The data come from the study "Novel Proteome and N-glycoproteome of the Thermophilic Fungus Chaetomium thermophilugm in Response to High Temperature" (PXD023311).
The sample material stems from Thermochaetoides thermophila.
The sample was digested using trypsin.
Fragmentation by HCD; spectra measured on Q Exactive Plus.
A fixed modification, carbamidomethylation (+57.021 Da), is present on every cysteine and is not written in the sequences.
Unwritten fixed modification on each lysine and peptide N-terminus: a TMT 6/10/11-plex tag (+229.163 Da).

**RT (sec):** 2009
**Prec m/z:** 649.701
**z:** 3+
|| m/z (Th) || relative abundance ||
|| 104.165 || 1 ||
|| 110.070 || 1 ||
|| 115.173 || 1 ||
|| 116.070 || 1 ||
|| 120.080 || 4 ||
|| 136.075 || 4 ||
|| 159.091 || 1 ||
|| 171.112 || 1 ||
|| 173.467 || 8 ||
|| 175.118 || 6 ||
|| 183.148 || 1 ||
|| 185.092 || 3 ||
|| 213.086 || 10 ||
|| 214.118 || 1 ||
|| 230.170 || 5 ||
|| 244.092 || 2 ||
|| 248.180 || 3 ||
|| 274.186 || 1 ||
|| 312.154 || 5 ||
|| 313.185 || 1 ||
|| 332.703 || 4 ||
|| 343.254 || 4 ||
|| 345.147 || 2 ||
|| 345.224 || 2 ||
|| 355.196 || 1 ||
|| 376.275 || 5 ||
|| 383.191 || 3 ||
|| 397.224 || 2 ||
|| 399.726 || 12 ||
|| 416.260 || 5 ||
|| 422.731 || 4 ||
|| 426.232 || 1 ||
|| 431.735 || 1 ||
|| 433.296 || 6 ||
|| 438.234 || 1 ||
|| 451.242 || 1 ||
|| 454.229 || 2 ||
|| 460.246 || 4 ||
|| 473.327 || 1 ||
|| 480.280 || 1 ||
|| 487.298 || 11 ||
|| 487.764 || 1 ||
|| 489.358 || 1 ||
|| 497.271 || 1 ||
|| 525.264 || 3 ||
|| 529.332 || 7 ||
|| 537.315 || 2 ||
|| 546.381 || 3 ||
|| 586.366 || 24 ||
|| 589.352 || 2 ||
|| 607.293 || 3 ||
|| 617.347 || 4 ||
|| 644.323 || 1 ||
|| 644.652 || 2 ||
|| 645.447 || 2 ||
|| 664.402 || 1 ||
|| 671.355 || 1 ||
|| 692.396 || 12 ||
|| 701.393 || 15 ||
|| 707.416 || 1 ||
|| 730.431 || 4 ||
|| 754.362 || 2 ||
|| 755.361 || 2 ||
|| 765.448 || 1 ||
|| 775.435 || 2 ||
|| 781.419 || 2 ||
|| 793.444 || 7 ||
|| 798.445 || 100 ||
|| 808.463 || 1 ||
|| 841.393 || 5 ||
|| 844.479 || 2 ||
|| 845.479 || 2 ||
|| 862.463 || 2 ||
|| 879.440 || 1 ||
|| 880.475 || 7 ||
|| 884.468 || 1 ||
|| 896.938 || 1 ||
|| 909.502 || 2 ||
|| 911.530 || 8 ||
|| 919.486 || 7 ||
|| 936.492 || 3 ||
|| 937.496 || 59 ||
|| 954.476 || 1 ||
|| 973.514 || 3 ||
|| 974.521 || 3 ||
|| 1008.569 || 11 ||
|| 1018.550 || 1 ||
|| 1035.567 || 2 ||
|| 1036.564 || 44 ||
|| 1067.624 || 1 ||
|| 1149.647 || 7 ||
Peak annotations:
175.118 → y1 +R
274.186 → y2 +V
345.224 → y3 +A
416.260 → y4 +A
487.298 → y5 +A
586.366 → y6 +V
701.393 → y7 +D
798.445 → y8 +P
399.726 → y8^2
911.530 → y9 +I
1067.624 → y11 +GV
343.254 → b1 +L
529.332 → b2 +W
692.396 → b3 +Y
793.444 → b4 +T
880.475 → b5 +S
937.496 → b6 +G
1036.564 → b7 +V
1149.647 → b8 +I
781.419 → y8-NH3
775.435 → b4-H2O
862.463 → b5-H2O
919.486 → b6-H2O
1018.550 → b7-H2O
664.402 → a3
765.448 → a4
909.502 → a6
1008.569 → a7
171.112 → int. VA
185.092 → int. PD-CO
213.086 → int. PD
214.118 → int. AAA
312.154 → int. PDV
313.185 → int. VAAA
383.191 → int. PDVA
454.229 → int. PDVAA
525.264 → int. PDVAAA
136.075 → Y immonium
159.091 → W immonium
230.170 → whole tag
Sequences that fit: {"LWYTSGVIPDVAAAVR": "99%"}
Chemical formula: C88[13C]4H144N21[15N]O24
Calculated mass: 1946.0828 Da
Share of listed intensity explained: 77%
Organism: Chaetomium thermophilum